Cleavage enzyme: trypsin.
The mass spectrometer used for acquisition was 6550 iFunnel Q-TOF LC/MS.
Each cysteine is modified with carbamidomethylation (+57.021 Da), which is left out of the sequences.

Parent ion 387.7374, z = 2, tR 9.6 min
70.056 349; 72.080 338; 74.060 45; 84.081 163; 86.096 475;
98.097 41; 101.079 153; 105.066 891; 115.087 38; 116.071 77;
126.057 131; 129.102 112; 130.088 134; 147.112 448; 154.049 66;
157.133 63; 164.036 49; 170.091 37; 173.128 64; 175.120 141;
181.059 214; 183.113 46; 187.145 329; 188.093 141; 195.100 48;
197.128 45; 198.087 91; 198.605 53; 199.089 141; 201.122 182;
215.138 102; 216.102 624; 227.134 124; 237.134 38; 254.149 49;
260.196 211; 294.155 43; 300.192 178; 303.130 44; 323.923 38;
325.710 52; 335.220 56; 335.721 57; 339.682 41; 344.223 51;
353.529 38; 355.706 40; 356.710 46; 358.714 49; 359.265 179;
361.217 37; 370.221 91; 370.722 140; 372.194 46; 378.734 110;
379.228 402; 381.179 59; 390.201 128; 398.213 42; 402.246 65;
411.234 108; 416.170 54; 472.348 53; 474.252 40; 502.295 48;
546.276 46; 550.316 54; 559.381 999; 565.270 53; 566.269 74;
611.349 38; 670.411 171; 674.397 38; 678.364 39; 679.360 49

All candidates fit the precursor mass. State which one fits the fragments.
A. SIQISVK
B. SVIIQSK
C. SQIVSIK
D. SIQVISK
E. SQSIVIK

Option E: SQSIVIK. For the b and y ions, the match counts are 3 for A, 3 for B, 5 for C, 3 for D and 7 for E.

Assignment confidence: 99%
Identified fragments: 559.381 -> y5; 86.096 -> immonium L/I; 147.112 -> y1; 379.228 -> parent-NH3^2+; 72.080 -> immonium V; 260.196 -> y2; 201.122 -> int SI; 359.265 -> y3; 300.192 -> int SIV; 670.411 -> y6-NH3; 84.081 -> immonium K-NH3; 130.088 -> y1-NH3; 129.102 -> y1-H2O; 378.734 -> parent-H2O^2+; 198.087 -> b2-H2O; 173.128 -> int SI-CO; 335.220 -> y6-H2O^2+; 472.348 -> y4; 344.223 -> y6^2+; 183.113 -> int SI-H2O; 303.130 -> b3